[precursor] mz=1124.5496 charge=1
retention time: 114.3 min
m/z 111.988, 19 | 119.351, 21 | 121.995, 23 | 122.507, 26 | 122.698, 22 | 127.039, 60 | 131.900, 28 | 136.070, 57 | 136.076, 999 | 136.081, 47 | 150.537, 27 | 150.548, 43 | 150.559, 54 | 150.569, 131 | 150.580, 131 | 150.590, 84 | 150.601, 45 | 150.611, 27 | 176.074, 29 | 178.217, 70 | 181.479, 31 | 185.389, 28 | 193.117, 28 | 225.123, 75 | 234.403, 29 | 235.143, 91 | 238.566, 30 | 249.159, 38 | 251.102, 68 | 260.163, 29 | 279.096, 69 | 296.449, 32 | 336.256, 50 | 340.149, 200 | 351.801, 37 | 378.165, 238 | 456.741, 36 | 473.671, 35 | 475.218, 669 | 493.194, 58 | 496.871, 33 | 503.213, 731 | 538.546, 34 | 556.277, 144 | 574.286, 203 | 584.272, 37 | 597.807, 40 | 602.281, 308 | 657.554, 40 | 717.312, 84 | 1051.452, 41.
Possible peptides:
1. [Gln->pyro-Glu]-QLDYVDLYL (confidence 75%)
2. [Gln->pyro-Glu]-QLDYVDLYI (confidence 25%)
Precursor neutral mass: 1123.542 Da
Annotation, taking the likeliest candidate: [(136.08, "imm(Y)"), (225.12, "b2"), (251.10, "internal-DY-CO"), (279.10, "internal-DY"), (340.15, "b3"), (378.17, "internal-DYV"), (475.22, "a4"), (493.19, "internal-DYVD"), (503.21, "b4"), (574.29, "a5"), (584.27, "b5-H2O"), (602.28, "b5"), (717.31, "b6")]

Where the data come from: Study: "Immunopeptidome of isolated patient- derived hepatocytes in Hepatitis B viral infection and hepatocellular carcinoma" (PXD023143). Species of origin: Homo sapiens. These peptides were analyzed without prior protease digestion. Note that the data were acquired on Orbitrap Fusion Lumos with HCD fragmentation.